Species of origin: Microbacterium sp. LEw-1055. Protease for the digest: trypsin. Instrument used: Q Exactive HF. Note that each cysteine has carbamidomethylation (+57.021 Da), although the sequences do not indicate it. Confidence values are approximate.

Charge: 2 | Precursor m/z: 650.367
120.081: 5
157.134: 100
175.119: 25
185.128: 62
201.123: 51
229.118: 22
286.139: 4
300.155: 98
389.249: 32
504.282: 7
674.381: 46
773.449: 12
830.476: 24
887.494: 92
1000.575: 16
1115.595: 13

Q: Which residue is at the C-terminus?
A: Arginine (R)

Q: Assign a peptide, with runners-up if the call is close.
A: ALDIGGVGLDTLR [99%]

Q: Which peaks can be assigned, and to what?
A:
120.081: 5 none
157.134: 100 a2
175.119: 25 y1
185.128: 62 b2
201.123: 51 int(LD-28)
229.118: 22 int(LD)
286.139: 4 int(DIG)
300.155: 98 b3
389.249: 32 y3
504.282: 7 y4
674.381: 46 y6
773.449: 12 y7
830.476: 24 y8
887.494: 92 y9
1000.575: 16 y10
1115.595: 13 y11

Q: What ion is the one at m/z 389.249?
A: m/z 389.249 is y3: the last 3 residues (TLR), charge 1+.

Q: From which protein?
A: DUF885 domain-containing protein (DC432_09140, A0A2T7WIQ5, Microbacterium testaceum), residues 540 to 552; number of other genes with the same peptide: 3.

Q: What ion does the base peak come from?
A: The peak at m/z 157.134 is the ion a2, which here means the first 2 residues (AL), charge 1+, minus CO.